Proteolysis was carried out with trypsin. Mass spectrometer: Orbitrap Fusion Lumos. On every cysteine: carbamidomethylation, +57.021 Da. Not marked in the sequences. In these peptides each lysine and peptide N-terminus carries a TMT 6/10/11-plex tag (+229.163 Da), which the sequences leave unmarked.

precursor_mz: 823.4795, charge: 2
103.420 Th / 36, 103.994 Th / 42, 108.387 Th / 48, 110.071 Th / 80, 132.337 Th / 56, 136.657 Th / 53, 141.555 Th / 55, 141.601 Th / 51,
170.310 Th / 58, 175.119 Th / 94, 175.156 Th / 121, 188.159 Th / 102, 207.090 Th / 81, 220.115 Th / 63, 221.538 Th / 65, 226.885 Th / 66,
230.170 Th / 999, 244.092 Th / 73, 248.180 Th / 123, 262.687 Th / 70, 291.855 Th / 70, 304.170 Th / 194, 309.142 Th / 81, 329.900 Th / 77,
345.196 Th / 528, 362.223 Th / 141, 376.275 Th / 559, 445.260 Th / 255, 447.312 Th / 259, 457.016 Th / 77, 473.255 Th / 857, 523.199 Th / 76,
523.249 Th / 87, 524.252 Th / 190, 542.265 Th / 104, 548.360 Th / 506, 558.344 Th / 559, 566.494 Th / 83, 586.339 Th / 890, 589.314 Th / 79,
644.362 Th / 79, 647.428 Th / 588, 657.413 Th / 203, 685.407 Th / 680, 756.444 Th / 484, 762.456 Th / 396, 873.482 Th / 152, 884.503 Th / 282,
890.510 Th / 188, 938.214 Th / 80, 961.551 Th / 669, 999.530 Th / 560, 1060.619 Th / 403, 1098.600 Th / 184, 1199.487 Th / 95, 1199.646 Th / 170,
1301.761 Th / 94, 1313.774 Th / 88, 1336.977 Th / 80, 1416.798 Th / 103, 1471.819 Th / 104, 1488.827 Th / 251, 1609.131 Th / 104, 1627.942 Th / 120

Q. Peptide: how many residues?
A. Number of residues: 11.

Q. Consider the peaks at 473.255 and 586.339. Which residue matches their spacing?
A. Gap of 113.084 observed, consistent with residue mass 113.084 for leucine or isoleucine (L/I).

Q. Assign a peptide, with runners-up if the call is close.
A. {"DQLVAQDVTAK": "confident, 99%"}

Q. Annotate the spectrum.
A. 230.170: whole tag, 244.092: QD internal, 345.196: b1, 376.275: y1, 445.260: a2, 447.312: y2, 473.255: b2, 548.360: y3, 558.344: a3, 586.339: b3, 647.428: y4, 657.413: a4, 685.407: b4, 756.444: b5, 762.456: y5, 873.482: y6-NH3, 884.503: b6, 890.510: y6, 961.551: y7, 999.530: b7, 1060.619: y8, 1098.600: b8, 1199.646: b9, 1301.761: y10